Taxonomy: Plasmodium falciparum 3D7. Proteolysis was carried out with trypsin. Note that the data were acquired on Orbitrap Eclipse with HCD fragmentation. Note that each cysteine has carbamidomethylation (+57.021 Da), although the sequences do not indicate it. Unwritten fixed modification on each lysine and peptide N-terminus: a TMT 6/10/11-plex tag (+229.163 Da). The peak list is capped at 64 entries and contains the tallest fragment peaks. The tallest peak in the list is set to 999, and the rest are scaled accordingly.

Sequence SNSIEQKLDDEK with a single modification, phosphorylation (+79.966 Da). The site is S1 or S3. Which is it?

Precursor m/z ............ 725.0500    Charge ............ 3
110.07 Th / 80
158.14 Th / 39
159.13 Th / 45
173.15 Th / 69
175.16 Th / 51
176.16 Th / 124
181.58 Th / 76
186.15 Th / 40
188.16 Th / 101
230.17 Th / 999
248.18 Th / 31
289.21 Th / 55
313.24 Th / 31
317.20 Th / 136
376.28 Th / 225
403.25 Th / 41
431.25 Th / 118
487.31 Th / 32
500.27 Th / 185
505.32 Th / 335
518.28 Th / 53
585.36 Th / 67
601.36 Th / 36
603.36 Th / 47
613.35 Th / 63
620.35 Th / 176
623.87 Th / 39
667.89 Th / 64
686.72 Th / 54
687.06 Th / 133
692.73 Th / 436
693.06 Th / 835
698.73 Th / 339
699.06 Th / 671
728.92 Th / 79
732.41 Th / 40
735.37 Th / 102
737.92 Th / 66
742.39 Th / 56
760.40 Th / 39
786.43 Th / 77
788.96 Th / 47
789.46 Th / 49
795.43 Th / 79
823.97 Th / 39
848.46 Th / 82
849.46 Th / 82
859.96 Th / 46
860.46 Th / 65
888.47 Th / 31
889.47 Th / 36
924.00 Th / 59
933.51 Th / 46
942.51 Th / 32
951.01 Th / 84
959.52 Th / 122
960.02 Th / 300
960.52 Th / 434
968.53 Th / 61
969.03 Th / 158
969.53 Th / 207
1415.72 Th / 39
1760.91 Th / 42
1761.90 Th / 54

Modification site S3, peptide SNS[+79.9663]IEQKLDDEK. ion(s): b1 at 317.20 and b2 at 431.25 | fits: S3 | does not fit: S1.

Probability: 0.99
Matched peaks:
m/z 230.17: whole tag
m/z 505.32: y2
m/z 376.28: y1
m/z 500.27: b3-H3PO4
m/z 620.35: y3
m/z 317.20: b1
m/z 431.25: b2
m/z 735.37: y4
m/z 849.46: y5 iso1
m/z 848.46: y5
m/z 613.35: b4-H3PO4
m/z 742.39: b5-H3PO4
m/z 289.21: a1
m/z 603.36: y6²⁺
m/z 403.25: a2
m/z 487.31: y2-H2O